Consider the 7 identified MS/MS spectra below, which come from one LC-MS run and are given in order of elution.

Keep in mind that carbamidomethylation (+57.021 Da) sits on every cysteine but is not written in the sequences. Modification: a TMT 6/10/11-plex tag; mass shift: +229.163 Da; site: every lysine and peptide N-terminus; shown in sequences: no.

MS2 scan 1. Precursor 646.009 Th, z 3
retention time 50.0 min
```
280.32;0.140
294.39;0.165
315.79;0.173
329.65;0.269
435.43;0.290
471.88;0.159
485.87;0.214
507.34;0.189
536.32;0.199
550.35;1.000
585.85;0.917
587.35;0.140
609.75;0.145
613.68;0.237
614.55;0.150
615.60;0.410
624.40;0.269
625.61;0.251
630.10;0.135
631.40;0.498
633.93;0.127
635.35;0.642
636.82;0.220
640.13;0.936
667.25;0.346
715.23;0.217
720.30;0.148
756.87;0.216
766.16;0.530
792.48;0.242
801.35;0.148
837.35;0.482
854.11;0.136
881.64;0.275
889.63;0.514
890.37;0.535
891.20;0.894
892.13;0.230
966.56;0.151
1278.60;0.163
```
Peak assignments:
550.35 b6 2+
585.85 b7 2+
635.35 b8 2+
766.16 b10 2+ or y6
837.35 y7
667.25 y5
435.43 b4 2+
881.64 b12 2+
329.65 b2 2+
792.48 b11-H2O 2+
715.23 b9 2+
756.87 b10-H2O 2+
485.87 b5 2+
507.34 y4
294.39 b1 2+
1278.60 y11
966.56 y8
801.35 b11 2+
587.35 b1
Peptide: KAPNTQ(+0.98)AVCTACR
Confidence: 95%
Matched intensity: 50%
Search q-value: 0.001
Protein: At2g23090-like zinc-binding domain-containing protein (PAPYR_4991, A0ABQ8UNU9)
Location: 27-39
Organism: Paratrimastix pyriformis

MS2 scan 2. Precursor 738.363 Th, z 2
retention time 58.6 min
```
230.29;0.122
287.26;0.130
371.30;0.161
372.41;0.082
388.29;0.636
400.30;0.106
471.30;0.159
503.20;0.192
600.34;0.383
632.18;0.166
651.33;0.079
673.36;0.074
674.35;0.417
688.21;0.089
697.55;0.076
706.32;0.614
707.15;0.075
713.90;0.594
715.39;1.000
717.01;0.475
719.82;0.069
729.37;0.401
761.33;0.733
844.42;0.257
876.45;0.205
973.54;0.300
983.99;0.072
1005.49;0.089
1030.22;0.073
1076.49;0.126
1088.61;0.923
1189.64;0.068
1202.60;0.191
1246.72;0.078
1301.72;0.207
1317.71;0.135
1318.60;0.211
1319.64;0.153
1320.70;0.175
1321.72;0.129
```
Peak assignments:
715.39 b5
1088.61 b8
761.33 y6
388.29 y3
729.37 parent-H2O 2+
600.34 b4
973.54 b7
844.42 b6
1301.72 b10
876.45 y7
503.20 y4 or y8 2+
1202.60 b9
632.18 y5
371.30 y3-NH3
471.30 b3
287.26 b1
1076.49 y9
400.30 b2
1005.49 y8
697.55 b5-H2O
1189.64 y10
Peptide: GLAEDEQ(+0.98)DNVR
Confidence: 99%
Matched intensity: 64%
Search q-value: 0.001
Protein: Serine/threonine-protein phosphatase 2A 65 kDa regulatory subunit A beta (PAPYR_3835, A0ABQ8ULQ0)
Location: 221-231
Organism: Paratrimastix pyriformis

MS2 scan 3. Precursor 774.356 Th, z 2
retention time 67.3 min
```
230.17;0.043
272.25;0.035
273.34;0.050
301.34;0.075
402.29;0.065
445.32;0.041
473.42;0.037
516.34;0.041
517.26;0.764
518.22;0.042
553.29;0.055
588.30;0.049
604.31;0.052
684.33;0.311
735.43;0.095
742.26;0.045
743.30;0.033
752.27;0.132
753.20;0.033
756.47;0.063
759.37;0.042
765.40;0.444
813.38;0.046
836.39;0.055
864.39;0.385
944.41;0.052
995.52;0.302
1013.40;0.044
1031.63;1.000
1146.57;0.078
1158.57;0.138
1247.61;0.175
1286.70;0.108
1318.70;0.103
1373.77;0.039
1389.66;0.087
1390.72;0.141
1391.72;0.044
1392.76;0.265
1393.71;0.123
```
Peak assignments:
1031.63 y8
517.26 b3
765.40 parent-H2O 2+
864.39 b6
684.33 y5
995.52 b7
1247.61 y10
1158.57 b8
1286.70 b9
735.43 b5
1146.57 y9
301.34 b1
402.29 b2
836.39 a6
553.29 y4
604.31 b4
944.41 y7
273.34 a1
813.38 y6
1013.40 y8-H2O
518.22 b3 iso1
516.34 y8 2+
1373.77 b10
Peptide: ATDSMEMYQSR
Confidence: 99%
Matched intensity: 77%
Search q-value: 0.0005
Protein: Trehalase (PAPYR_6111, A0ABQ8UFV5)
Location: 955-965
Organism: Paratrimastix pyriformis
Specificity: one end was not made by the enzyme

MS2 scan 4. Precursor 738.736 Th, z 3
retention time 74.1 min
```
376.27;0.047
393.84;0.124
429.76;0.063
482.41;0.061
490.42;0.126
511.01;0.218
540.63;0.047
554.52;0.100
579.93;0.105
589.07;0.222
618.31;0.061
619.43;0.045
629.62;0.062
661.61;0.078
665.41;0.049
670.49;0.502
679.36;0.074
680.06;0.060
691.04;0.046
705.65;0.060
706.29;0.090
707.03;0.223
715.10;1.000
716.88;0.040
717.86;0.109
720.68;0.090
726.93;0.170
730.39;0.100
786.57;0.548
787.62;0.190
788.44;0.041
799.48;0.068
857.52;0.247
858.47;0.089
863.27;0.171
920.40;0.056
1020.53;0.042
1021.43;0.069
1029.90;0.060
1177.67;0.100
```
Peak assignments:
715.10 b14 2+
786.57 y7
670.49 b13-H2O 2+
857.52 y8
589.07 b12-H2O 2+ or y11-H2O 2+
511.01 b10 2+ or y9 2+
787.62 y7 iso1
863.27 b18 2+
490.42 y3
393.84 y7 2+
554.52 y10 2+ or b11 2+
1177.67 y11-NH3
679.36 b13 2+
618.31 y5
376.27 y1
Peptide: TAPPPAAAGGSSYAPAGAGGK
Confidence: 90%
Matched intensity: 66%
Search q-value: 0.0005
Protein: Protein kinase domain-containing protein (PAPYR_3633, A0ABQ8UM37)
Location: 561-581
Organism: Paratrimastix pyriformis

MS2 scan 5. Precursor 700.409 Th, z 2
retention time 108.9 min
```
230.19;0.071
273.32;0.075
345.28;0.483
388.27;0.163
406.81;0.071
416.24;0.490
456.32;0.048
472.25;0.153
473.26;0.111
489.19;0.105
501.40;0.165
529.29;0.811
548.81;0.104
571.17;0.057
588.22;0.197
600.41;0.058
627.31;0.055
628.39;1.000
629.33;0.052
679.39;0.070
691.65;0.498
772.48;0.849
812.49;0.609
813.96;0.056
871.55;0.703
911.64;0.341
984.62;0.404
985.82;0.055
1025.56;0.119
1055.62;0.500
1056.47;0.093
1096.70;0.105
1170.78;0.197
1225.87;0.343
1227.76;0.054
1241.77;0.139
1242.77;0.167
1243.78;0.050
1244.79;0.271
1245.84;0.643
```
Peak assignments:
628.39 b4
772.48 y7
529.29 b3
871.55 y8
812.49 b6
1055.62 y10
691.65 parent-H2O 2+
416.24 b2
345.28 b1
984.62 y9
1225.87 b10
911.64 b7
588.22 y5
501.40 a3
388.27 a2
472.25 y4-NH3
1025.56 b8
489.19 y4
1096.70 b9
1056.47 y10 iso1
600.41 a4
571.17 y5-NH3
629.33 b4 iso1
Peptide: DALVAIVNAER
Confidence: 99%
Matched intensity: 79%
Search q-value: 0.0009
Protein: 40S ribosomal protein S15a (PAPYR_7489, A0ABQ8UJZ8)
Location: 9-19
Organism: Paratrimastix pyriformis
Specificity: one end was not made by the enzyme

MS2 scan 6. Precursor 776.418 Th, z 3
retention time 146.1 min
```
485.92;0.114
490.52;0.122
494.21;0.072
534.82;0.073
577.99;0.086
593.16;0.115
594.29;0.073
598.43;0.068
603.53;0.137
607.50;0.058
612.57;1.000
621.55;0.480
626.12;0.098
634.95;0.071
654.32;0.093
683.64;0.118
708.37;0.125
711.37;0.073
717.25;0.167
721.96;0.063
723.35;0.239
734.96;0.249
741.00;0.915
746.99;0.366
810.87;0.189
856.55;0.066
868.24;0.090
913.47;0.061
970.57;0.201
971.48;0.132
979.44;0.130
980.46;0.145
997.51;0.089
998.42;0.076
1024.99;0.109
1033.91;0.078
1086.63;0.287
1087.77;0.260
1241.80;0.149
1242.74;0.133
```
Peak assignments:
612.57 b11-H2O 2+
621.55 b11 2+
1086.63 y11
970.57 b8
810.87 b15 2+
1241.80 b11
1242.74 b11 iso1
971.48 b8 iso1
708.37 y7
593.16 y6
654.32 b4
868.24 b16 2+
1033.91 b19 2+
856.55 b6
913.47 b7
Peptide: TPIITTGGPSSPPALDPSFTAA
Confidence: 90%
Matched intensity: 45%
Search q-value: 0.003
Protein: Uncharacterized protein (PAPYR_10355, A0ABQ8UAC9)
Location: 126-147
Organism: Paratrimastix pyriformis
Specificity: one end was not made by the enzyme

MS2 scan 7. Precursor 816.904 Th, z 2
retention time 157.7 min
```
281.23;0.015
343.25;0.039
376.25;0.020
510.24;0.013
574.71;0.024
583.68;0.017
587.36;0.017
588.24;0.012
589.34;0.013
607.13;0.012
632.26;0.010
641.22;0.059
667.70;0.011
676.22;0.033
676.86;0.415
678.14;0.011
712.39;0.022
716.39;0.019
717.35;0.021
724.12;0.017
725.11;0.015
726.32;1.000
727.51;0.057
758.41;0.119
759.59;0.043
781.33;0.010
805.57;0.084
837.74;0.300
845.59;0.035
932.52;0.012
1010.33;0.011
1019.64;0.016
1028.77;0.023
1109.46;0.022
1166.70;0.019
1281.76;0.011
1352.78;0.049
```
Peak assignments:
1352.78 b10
343.25 b1
845.59 b5
1166.70 b8
1019.64 b7
281.23 y2
1281.76 b9
Peptide: LPFEESSFDAVY
Confidence: 90%
Matched intensity: 7%
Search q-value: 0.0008
Protein: Sterol 4-C-methyltransferase strm-1 (PAPYR_9081, A0ABQ8UBX8)
Location: 177-188
Organism: Paratrimastix pyriformis
Specificity: one end was not made by the enzyme

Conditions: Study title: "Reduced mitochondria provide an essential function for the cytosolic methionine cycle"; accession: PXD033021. Origin (species): Paratrimastix pyriformis. Experimental condition: material: cells; tmt channels: differential centrifugation subcellular fractions (LOPIT). Proteins were digested with trypsin. Peptides were fragmented with CID and the spectra were recorded on Orbitrap Fusion. Fragment tolerance: 0.5 m/z.